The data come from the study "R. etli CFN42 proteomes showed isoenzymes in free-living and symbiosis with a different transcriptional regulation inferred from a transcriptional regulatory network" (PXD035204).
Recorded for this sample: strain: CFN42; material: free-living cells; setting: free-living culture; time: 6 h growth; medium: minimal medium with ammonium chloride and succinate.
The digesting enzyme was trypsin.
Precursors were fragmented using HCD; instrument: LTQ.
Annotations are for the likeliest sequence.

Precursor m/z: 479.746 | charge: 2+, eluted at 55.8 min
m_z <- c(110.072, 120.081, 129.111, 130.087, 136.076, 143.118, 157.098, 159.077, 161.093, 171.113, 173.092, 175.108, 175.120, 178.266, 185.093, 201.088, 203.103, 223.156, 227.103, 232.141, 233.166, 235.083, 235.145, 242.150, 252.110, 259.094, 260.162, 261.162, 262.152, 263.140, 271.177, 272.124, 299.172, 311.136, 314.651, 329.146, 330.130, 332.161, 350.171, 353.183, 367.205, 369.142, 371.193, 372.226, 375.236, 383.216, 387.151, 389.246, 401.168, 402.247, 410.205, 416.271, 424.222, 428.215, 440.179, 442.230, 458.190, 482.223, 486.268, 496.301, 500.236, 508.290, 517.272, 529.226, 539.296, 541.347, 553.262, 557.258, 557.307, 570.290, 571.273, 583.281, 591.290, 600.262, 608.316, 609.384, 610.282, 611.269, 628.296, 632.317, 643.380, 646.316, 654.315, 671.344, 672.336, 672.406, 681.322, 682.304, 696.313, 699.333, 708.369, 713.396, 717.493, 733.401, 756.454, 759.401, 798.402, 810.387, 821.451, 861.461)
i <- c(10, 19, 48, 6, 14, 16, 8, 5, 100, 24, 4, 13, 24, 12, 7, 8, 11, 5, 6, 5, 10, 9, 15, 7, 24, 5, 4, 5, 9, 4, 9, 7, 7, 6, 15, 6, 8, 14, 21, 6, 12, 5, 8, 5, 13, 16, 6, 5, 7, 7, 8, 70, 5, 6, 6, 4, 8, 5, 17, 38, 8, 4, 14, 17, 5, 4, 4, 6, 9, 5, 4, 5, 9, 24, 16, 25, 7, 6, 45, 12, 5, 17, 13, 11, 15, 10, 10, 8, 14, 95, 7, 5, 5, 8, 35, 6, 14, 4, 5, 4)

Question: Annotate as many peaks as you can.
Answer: 161.093 y2; 260.162 y3; 171.113 b2; 242.150 b3; 371.193 b4; 500.236 b5; 628.296 b6; 699.333 b7; 798.402 b8; 442.230 y5-NH3; 570.290 y6-H2O; 571.273 y6-NH3; 353.183 b4-H2O; 482.223 b5-H2O; 610.282 b6-H2O; 611.269 b6-NH3; 681.322 b7-H2O; 682.304 b7-NH3; 143.118 a2; 272.124 int. AAE; 299.172 int. QAV; 311.136 int. EQA-H2O; 329.146 int. EQA; 330.130 int. AEE; 369.142 int. EEQ-H2O; 387.151 int. EEQ; 401.168 int. AAEE; 428.215 int. EQAV; 458.190 int. AEEQ

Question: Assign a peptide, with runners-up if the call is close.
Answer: VAAEEQAVAA
Certainty: near certain
Another precursor seems to contribute: TTFIIAHR (2+, m/z 479.78): 175.120 y1; 203.103 b2; 350.171 b3; 383.216 y3; 496.301 y4; 609.384 y5; 756.454 y6